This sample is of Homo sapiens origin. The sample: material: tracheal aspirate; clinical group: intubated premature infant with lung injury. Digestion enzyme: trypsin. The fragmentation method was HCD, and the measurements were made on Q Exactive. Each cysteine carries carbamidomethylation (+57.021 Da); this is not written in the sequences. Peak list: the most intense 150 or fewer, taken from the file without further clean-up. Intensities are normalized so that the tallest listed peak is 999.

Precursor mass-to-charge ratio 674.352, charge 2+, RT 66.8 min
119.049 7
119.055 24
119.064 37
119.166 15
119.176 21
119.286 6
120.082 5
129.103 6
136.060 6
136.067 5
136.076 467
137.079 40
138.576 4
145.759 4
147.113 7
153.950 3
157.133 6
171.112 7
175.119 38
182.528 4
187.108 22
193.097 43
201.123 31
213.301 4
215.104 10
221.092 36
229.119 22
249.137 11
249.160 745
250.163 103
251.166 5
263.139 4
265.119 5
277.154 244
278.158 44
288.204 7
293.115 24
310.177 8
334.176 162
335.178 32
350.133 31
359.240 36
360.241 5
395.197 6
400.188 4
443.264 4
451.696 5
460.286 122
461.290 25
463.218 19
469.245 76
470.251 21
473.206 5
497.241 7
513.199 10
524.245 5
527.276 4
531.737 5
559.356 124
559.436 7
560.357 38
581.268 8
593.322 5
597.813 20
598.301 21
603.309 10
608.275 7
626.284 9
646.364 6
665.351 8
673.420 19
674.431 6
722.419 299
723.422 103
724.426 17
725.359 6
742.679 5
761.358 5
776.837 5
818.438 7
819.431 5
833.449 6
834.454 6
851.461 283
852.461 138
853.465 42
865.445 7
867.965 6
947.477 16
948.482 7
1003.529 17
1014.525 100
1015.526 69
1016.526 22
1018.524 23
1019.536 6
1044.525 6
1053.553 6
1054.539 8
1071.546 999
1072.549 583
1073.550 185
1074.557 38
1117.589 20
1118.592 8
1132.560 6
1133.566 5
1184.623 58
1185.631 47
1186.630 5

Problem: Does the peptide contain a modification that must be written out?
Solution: No modifications to list.

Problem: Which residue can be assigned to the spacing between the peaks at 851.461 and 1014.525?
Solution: The spacing of 163.064 matches tyrosine (Y), whose residue mass is 163.063.

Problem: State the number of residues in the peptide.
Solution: 11 residues in total.

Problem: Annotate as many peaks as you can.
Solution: {"175.119": "y1 +R", "288.204": "y2 +I", "359.240": "y3 +A", "460.286": "y4 +T", "559.356": "y5 +V", "722.419": "y6 +Y", "851.461": "y7 +E", "1014.525": "y8 +Y", "1071.546": "y9 +G", "1184.623": "y10 +L", "277.154": "b2 +YL", "334.176": "b3 +G", "497.241": "b4 +Y", "626.284": "b5 +E", "443.264": "y4-NH3", "833.449": "y7-H2O", "527.276": "y9-H2O^2", "608.275": "b5-H2O", "249.160": "a2", "469.245": "a4", "665.351": "p-H2O^2", "171.112": "int. LG", "193.097": "int. GY-CO", "201.123": "int. VT", "221.092": "int. GY", "263.139": "int. YV", "265.119": "int. YE-CO", "293.115": "int. YE", "350.133": "int. GYE", "463.218": "int. LGYE", "513.199": "int. GYEY", "136.076": "Y immonium", "137.079": "Y immonium isotope", "250.163": "a2 isotope", "251.166": "a2 2nd isotope", "278.158": "b2 isotope", "335.178": "b3 isotope", "360.241": "y3 isotope", "461.290": "y4 isotope", "470.251": "a4 isotope", "560.357": "y5 isotope", "723.422": "y6 isotope", "724.426": "y6 2nd isotope", "834.454": "y7-H2O isotope", "852.461": "y7 isotope", "853.465": "y7 2nd isotope", "1015.526": "y8 isotope", "1016.526": "y8 2nd isotope", "1072.549": "y9 isotope", "1073.550": "y9 2nd isotope", "1074.557": "y9 3rd isotope", "1185.631": "y10 isotope", "1186.630": "y10 2nd isotope"}

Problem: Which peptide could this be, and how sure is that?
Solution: YLGYEYVTAIR, 99%

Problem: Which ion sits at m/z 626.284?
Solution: The signal at m/z 626.284 corresponds to b5, namely the first 5 residues (YLGYE), charge 1+.

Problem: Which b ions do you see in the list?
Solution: b2, b3, b4 and b5.